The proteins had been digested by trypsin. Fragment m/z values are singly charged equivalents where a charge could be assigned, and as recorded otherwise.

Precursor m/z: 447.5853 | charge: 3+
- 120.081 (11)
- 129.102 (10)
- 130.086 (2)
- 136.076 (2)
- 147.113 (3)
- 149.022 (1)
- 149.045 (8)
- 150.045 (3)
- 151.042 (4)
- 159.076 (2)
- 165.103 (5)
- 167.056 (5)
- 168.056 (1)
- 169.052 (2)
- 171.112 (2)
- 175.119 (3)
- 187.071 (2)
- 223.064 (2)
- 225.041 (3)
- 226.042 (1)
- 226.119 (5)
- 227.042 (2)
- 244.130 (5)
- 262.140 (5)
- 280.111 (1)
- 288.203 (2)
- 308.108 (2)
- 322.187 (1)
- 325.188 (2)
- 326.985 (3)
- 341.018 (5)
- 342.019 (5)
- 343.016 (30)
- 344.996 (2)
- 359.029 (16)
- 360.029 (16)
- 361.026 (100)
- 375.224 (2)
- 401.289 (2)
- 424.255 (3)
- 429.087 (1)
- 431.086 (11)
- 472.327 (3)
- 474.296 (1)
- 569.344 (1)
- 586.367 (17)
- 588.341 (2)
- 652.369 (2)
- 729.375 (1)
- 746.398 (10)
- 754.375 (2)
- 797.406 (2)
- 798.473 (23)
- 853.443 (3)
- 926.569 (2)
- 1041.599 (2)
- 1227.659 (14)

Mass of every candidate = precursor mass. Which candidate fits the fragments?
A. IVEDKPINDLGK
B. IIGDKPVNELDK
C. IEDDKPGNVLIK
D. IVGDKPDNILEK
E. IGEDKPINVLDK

E - IGEDKPINVLDK.

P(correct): 99%
Identified fragments: y1-H2O (129.102) | y1-NH3 (130.086) | y1 (147.113) | b2 (171.112) | y2-H2O (244.130) | y2 (262.140) | y3 (375.224) | y4 (474.296) | y5 (588.341) | y7 (798.473) | y8 (926.569) | y9 (1041.599) | y11 (1227.659)